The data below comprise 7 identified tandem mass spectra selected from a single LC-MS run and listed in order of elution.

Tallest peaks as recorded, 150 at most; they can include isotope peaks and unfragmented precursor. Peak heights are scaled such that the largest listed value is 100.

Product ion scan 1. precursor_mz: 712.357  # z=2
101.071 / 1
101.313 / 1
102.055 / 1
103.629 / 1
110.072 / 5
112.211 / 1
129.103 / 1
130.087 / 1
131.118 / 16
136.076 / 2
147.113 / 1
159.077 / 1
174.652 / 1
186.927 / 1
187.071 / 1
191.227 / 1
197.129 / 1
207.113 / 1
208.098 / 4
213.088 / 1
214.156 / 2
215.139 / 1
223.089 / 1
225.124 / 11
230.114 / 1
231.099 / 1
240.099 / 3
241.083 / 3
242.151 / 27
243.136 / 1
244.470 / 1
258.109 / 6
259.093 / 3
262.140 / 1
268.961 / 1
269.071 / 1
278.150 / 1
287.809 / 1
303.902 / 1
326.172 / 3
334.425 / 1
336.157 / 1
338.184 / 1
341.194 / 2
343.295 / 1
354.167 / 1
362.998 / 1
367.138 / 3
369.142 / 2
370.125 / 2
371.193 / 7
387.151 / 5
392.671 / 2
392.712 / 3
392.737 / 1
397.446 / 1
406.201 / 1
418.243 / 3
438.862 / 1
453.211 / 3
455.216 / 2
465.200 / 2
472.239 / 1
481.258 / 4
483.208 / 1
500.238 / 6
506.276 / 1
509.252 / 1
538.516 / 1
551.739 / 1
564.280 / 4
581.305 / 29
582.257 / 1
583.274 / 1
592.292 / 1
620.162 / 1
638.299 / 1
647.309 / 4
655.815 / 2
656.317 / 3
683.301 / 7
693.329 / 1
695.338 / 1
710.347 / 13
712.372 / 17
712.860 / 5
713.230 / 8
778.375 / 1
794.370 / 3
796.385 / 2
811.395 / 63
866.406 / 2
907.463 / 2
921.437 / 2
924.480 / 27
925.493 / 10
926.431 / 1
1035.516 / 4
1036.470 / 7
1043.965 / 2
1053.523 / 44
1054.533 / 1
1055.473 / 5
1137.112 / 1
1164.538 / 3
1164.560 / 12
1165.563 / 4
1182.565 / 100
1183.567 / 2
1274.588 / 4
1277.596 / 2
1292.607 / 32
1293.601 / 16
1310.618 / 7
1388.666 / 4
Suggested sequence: IQEEITEYRDK, near certain
Ion assignments:
101.07 imm. Q
102.06 imm. E
129.10 y1-18
130.09 y1-17
136.08 imm. Y
147.11 y1
197.13 int. IT-18
213.09 int. TE-18
214.16 a2
215.14 int. IT
225.12 b2-17
230.11 int. QE-28
231.10 int. TE
240.10 int. QE-18
241.08 int. EE-18
242.15 b2
243.14 int. EI
258.11 int. QE
259.09 int. EE
262.14 y2
354.17 b3-17
369.14 int. QEE-18
371.19 b3
387.15 int. QEE
406.20 y6^2
418.24 y3
472.24 a4
483.21 b4-17
500.24 b4
564.28 y4-17
581.31 y4
583.27 y9-17^2
647.31 y10-17^2
655.82 y10^2
710.35 y5
794.37 y6-17
811.40 y6
924.48 y7
1035.52 y8-18
1053.52 y8
1054.53 y8 iso1
1164.56 y9-18
1165.56 y9-18 iso1
1182.57 y9
1183.57 y9 iso1
1277.60 b10
1292.61 y10-18
1293.60 y10-18 iso1
1310.62 y10

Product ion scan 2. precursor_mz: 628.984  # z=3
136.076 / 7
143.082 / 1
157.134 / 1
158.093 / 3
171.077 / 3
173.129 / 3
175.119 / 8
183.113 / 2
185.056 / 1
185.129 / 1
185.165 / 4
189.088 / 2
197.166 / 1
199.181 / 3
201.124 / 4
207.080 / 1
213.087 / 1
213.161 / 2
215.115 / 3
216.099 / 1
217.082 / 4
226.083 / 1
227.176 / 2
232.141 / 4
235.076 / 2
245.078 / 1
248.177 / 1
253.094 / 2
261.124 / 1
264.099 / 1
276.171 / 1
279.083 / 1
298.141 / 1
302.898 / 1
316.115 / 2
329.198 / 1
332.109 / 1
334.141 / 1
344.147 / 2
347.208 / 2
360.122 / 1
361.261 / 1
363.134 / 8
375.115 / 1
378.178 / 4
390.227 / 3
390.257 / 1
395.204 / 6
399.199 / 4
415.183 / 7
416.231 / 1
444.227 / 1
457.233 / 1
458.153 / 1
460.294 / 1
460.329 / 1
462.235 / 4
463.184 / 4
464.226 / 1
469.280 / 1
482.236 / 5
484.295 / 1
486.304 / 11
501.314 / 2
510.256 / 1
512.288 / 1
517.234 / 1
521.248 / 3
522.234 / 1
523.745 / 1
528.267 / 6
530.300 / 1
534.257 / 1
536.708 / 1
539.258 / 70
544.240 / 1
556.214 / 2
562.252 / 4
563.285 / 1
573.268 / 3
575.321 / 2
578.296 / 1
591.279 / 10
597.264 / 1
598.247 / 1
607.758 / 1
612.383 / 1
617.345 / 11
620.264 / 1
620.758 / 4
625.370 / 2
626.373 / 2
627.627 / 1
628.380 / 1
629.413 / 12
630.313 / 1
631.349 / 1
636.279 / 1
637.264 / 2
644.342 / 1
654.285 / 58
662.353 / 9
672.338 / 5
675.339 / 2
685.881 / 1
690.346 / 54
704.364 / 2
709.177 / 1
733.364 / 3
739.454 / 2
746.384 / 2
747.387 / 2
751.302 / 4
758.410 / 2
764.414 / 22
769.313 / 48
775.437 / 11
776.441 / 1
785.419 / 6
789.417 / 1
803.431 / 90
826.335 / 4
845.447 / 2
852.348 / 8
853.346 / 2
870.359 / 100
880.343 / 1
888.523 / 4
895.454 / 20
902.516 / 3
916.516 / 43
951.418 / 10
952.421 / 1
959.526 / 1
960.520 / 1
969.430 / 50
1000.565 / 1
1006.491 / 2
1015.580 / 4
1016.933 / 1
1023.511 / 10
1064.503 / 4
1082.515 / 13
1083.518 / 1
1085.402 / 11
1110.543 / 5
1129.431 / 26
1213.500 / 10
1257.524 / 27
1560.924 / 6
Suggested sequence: KFADEVIIVTDDGSYGR, near certain
Ion assignments:
136.08 imm. Y
158.09 y1-17
173.13 int. VT-28
175.12 y1
183.11 int. VT-18
185.17 int. VI-28
189.09 int. TD-28
199.18 int. II-28
201.12 int. VT
213.16 int. VI
215.12 y2-17
217.08 int. TD
227.18 int. II
232.14 y2
245.08 int. DE
248.18 a2
261.12 y5-18^2
276.17 b2
316.12 int. ADE
329.20 b3-18
332.11 int. TDD
334.14 int. FAD
344.15 int. DEV
347.21 b3
375.12 int. DDGS
378.18 y3-17
395.20 y3
415.18 int. ADEV
444.23 b4-18
457.23 int. DEVI
462.24 b4
463.18 int. FADE
464.23 y4-18
482.24 y4
521.25 y5-18
522.23 y5-17
539.26 y5
563.29 a5
573.27 b5-18
591.28 b5
636.28 y6-18
637.26 y6-17
654.29 y6
662.35 a6
672.34 b6-18
690.35 b6
751.30 y7-18
769.31 y7
775.44 a7
776.44 a7 iso1
785.42 b7-18
803.43 b7
852.35 y8-18
853.35 y8-18 iso1
870.36 y8
888.52 a8
916.52 b8
951.42 y9-18
952.42 y9-18 iso1
969.43 y9
1015.58 b9
1064.50 y10-18
1082.52 y10
1083.52 y10 iso1

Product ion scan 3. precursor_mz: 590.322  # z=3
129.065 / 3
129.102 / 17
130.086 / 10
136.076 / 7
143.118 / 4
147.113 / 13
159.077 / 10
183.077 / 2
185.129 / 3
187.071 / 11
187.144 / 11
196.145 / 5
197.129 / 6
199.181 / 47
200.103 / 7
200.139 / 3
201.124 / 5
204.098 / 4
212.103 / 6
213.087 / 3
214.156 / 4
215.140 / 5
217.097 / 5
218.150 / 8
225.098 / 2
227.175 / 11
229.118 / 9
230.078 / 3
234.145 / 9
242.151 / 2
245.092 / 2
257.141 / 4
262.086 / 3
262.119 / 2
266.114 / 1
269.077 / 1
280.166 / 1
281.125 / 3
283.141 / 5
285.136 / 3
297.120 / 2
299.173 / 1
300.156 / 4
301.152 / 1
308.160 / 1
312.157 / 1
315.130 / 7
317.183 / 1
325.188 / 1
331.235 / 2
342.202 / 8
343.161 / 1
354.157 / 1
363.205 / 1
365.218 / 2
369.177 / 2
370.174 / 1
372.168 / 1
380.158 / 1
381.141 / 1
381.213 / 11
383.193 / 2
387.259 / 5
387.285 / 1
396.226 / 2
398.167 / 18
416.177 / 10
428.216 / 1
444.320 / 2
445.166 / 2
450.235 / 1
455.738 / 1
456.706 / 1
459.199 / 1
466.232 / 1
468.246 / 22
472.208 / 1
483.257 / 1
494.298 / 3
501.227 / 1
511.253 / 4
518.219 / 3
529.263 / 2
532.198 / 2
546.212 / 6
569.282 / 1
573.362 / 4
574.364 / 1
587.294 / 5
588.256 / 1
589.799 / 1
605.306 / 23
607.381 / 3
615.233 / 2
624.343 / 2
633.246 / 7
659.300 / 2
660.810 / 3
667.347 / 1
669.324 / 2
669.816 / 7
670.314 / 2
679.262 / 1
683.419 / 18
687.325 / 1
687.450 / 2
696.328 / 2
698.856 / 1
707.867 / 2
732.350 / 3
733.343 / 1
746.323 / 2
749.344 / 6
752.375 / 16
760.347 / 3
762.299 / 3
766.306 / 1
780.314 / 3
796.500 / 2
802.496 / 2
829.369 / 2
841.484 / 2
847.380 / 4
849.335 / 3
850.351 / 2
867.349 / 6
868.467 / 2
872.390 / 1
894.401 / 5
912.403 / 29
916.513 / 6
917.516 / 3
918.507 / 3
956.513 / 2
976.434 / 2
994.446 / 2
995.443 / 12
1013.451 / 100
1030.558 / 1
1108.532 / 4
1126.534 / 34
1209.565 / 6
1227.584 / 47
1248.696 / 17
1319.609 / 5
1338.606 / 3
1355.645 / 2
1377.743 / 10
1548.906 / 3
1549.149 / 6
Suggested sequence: QILTNDKDSFLLYAK, very likely
Ion assignments:
129.10 y1-18
130.09 y1-17
136.08 imm. Y
147.11 y1
200.14 y2-18
201.12 y2-17
214.16 a2
218.15 y2
242.15 b2
363.21 y3-18
381.21 y3
455.74 b8-18^2
494.30 y4
607.38 y5
667.35 b6-18
698.86 y12-18^2
707.87 y12^2
841.48 y7
956.51 y8
Apparently also in the isolation window: ILDAQTITC[+57.0215]FHSFSK, charge 3, m/z 589.96; its peaks: b2 227.18, y2 234.15, b3 342.20, y4 468.25, y5 605.31, y6 752.38, y7 912.40, y8 1013.45, y9 1126.53, y10 1227.58, y11 1355.65

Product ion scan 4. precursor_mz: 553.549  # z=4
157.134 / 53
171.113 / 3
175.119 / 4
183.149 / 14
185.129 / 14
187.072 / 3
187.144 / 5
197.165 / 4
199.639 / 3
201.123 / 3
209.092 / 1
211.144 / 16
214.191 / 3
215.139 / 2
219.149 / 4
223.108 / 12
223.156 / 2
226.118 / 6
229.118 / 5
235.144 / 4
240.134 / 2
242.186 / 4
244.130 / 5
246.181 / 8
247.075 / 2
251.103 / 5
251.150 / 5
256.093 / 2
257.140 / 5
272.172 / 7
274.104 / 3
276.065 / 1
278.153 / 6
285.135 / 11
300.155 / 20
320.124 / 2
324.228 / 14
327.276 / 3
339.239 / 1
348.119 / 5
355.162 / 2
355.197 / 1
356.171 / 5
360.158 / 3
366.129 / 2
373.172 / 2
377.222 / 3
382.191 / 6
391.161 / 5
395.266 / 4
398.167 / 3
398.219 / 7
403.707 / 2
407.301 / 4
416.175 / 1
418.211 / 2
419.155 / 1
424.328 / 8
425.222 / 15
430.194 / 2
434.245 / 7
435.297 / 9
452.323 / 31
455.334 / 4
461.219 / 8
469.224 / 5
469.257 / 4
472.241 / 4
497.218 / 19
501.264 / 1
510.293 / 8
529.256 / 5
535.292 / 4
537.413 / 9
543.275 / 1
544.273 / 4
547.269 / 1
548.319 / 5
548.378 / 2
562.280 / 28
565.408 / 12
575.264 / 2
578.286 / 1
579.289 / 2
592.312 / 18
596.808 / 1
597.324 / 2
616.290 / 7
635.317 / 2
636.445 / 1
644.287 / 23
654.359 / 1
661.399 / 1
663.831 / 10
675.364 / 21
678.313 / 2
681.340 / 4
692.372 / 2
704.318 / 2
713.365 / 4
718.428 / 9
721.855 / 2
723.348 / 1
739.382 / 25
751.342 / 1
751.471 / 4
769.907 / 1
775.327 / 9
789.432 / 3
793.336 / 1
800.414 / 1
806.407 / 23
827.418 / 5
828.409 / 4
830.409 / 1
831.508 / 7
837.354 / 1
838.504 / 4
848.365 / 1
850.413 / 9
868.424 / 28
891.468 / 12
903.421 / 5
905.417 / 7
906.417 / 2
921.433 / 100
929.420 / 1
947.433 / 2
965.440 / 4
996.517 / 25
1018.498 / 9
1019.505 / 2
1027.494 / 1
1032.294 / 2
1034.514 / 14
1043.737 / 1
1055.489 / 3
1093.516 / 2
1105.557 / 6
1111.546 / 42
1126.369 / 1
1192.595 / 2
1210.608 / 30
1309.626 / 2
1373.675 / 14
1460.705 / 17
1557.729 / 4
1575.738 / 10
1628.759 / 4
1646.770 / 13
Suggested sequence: KIPIIADSYVDKEFGTGMVK, near certain
Ion assignments:
214.19 a2
242.19 b2
246.18 y2
256.09 int. ADS-18
274.10 int. ADS
324.23 int. IPI
339.24 b3
348.12 int. DSY-18
355.16 int. DKE-18
366.13 int. DSY
373.17 int. DKE
377.22 y3
395.27 int. PIIA
424.33 a4
434.25 y4
435.30 b4-17
452.32 b4
472.24 int. VDKE
510.29 int. PIIAD
535.29 y5
537.41 a5
547.27 y10-18^2
548.38 b5-17
565.41 b5
592.31 y6
596.81 y11-18^2
597.32 int. PIIADS
636.45 b6
721.86 y13-18^2
739.38 y7
751.47 b7
838.50 b8
850.41 y8-18
868.42 y8
996.52 y9
1111.55 y10
1192.60 y11-18
1210.61 y11
1373.68 y12
1460.71 y13
1557.73 y14-18
1575.74 y14
1628.76 y15-18
1646.77 y15
Apparently also in the isolation window: ALDMLHFMK, charge 2, m/z 553.28; its peaks: b2 185.13, y2 278.15, b3 300.16, y3 425.22, y4 562.28, y5 675.36, b6 681.34, y6 806.41, b7 828.41, y7 921.43, y8 1034.51

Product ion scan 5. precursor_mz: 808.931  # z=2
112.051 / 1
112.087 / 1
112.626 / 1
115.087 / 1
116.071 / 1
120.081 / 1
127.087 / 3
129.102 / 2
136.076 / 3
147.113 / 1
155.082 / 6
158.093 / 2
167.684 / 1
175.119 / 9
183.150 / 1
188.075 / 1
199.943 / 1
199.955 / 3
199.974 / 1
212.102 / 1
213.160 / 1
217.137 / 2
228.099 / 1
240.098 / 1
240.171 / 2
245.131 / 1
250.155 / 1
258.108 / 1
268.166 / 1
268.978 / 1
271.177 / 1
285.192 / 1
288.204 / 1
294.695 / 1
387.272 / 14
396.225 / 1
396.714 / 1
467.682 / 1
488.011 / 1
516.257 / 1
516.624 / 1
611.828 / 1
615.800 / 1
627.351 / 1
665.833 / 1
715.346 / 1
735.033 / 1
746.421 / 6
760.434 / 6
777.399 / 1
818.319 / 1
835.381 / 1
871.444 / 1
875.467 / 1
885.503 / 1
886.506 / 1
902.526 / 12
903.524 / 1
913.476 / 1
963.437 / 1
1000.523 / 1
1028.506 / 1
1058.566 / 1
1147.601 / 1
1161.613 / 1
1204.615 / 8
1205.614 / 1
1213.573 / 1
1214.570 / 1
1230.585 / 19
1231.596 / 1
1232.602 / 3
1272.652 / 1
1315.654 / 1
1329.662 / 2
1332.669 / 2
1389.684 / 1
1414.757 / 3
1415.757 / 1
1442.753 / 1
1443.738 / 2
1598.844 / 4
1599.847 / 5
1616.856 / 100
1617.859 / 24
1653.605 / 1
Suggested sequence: GPIQGFDRPFDVIR, near certain
Ion assignments:
112.09 imm. R-17
120.08 imm. F
127.09 a2
155.08 b2
158.09 y1-17
175.12 y1
213.16 int. VI
240.17 a3
245.13 int. PF
250.16 b3-18
268.17 b3
271.18 y2-17
288.20 y2
387.27 y3
396.23 b4
516.26 int. FDRP
615.80 b11^2
715.35 b7
746.42 y6
871.44 b8
885.50 y7-17
886.51 y7-17 iso1
902.53 y7
903.52 y7 iso1
1000.52 y8-17
1147.60 y9-17
1204.62 y10-17
1205.61 y10-17 iso1
1213.57 b11-17
1214.57 b11-17 iso1
1230.59 b11
1231.60 b11 iso1
1329.66 b12
1332.67 y11-17
1414.76 a13
1415.76 a13 iso1
1442.75 b13
1616.86 parent
1617.86 parent iso1

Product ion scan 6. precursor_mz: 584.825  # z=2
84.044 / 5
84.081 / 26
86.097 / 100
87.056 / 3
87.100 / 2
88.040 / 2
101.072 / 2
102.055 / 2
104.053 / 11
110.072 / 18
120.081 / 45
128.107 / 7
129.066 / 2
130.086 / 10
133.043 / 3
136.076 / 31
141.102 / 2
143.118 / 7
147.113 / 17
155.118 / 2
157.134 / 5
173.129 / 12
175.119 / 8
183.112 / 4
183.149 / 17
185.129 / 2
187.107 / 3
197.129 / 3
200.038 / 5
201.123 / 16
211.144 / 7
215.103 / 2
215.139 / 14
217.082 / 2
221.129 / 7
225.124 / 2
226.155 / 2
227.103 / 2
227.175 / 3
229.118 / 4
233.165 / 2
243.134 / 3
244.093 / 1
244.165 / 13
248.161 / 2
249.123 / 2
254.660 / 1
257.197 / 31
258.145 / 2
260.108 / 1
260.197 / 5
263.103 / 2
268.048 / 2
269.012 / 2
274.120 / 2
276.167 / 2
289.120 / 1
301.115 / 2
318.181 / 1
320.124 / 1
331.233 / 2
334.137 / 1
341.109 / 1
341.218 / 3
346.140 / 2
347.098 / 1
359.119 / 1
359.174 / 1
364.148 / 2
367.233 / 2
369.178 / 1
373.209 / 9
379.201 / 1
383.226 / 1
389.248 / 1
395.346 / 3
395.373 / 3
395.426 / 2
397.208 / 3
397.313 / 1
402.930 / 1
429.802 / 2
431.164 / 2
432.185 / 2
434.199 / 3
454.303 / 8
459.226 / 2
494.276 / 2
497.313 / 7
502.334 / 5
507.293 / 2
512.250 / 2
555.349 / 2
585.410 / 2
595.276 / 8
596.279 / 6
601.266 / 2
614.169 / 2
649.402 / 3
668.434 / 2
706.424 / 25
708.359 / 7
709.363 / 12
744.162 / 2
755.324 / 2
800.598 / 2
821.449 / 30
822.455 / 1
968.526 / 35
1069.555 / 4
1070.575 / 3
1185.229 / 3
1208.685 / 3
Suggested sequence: VTFDGFLITR, near certain
Ion assignments:
86.10 imm. L/I
87.10 imm. L/I iso1
88.04 imm. D
120.08 imm. F
173.13 a2
175.12 y1
183.11 b2-18
197.13 int. IT-18
201.12 b2
215.14 int. IT
221.13 int. TF-28
227.18 int. LI
249.12 int. TF
263.10 int. FD
276.17 y2
318.18 int. GFL
320.12 int. FDG
346.14 int. TFD-18
364.15 int. TFD
389.25 y3
502.33 y4
649.40 y5
706.42 y6
821.45 y7
822.46 y7 iso1
968.53 y8
1069.56 y9

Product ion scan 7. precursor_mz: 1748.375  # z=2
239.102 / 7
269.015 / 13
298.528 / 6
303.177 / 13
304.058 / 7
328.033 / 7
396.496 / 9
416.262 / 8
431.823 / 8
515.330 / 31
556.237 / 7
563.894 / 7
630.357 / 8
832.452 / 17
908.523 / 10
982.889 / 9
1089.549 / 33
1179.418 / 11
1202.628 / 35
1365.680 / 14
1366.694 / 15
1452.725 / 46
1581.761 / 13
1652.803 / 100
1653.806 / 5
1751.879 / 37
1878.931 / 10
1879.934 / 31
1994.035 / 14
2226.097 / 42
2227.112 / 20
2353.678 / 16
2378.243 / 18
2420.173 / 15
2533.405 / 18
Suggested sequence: GLNQASTNAQNGISFIQVAESYLQETTDVIQR, very likely
Ion assignments:
303.18 y2
416.26 y3
515.33 y4
630.36 y5
832.45 y7
1089.55 y9
1202.63 y10
1365.68 y11
1366.69 y11 iso1
1452.73 y12
1581.76 y13
1652.80 y14
1653.81 y14 iso1
1751.88 y15
1879.93 y16

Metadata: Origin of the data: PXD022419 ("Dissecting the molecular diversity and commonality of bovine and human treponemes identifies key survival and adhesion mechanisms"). The digestion used trypsin. Data were collected on Q Exactive.